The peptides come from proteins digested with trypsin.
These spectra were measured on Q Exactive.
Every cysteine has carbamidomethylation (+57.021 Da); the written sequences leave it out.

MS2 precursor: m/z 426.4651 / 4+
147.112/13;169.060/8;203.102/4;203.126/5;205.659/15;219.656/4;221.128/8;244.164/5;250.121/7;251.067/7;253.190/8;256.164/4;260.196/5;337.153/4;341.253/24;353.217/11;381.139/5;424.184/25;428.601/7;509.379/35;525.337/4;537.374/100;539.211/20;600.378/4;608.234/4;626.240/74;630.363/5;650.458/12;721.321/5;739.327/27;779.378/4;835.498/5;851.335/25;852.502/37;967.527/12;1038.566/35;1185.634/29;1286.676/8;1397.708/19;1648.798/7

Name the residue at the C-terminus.
Lysine [K].

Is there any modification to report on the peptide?
No, none to report.

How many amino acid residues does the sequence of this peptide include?
It has 15 residues.

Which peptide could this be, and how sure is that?
EGTETFADHREGILK, 99%

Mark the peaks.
{"852.502": "y7", "1038.566": "y9", "1185.634": "y10", "851.335": "b8", "1397.708": "y12-H2O", "147.112": "y1", "967.527": "y8", "1286.676": "y11", "169.060": "b2-H2O", "260.196": "y2"}

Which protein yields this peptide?
Talin-1 (TLN1, Q9Y490), residues 2007 to 2021.